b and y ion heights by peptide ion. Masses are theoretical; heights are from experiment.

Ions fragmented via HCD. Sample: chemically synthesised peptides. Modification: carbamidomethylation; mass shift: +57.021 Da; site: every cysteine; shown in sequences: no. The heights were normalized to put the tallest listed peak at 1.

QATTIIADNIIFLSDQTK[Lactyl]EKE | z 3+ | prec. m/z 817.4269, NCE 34
<peaks>
200.103 ... 0.12 "b2"
276.155 ... 0.30 "y2"
475.227 ... 0.11 "y7 2+"
515.282 ... 0.19 "b5"
605.314 ... 0.20 "y4"
628.366 ... 0.20 "b6"
706.362 ... 0.25 "y5"
814.430 ... 0.28 "b8"
834.420 ... 0.14 "y6"
928.473 ... 0.60 "b9"
949.447 ... 0.25 "y7"
1023.541 ... 0.30 "b18 2+"
1036.479 ... 1.00 "y8"
1041.557 ... 0.31 "b10"
1149.563 ... 0.56 "y9"
1296.632 ... 0.68 "y10"
1409.716 ... 0.28 "y11"
</peaks>

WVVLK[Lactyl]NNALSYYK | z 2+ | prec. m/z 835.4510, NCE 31
<peaks>
147.113 ... 0.20 "y1"
286.155 ... 1.00 "b2"
310.176 ... 0.17 "y2"
385.223 ... 0.32 "b3"
473.239 ... 0.11 "y3"
498.307 ... 0.04 "b4"
560.271 ... 0.21 "y4"
586.801 ... 0.03 "y9 2+"
643.343 ... 0.01 "y10 2+"
673.356 ... 0.14 "y5"
698.424 ... 0.02 "b5"
744.393 ... 0.11 "y6"
762.398 ... 0.01 "b12 2+"
812.466 ... 0.01 "b6"
858.436 ... 0.09 "y7"
972.479 ... 0.31 "y8"
1172.595 ... 0.36 "y9"
1197.663 ... 0.01 "b10"
1285.679 ... 0.24 "y10"
1384.747 ... 0.28 "y11"
1483.816 ... 0.03 "y12"
</peaks>

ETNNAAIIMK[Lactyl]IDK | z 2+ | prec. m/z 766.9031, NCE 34
<peaks>
147.113 ... 0.61 "y1"
231.098 ... 0.12 "b2"
262.140 ... 0.24 "y2"
345.140 ... 0.08 "b3"
375.224 ... 0.28 "y3"
530.221 ... 0.07 "b5"
575.340 ... 0.35 "y4"
702.382 ... 1.00 "y12 2+"
706.380 ... 0.45 "y5"
819.464 ... 0.74 "y6"
932.549 ... 0.63 "y7"
1003.586 ... 0.62 "y8"
1074.623 ... 0.26 "y9"
1188.666 ... 0.13 "y10"
1302.709 ... 0.08 "y11"
</peaks>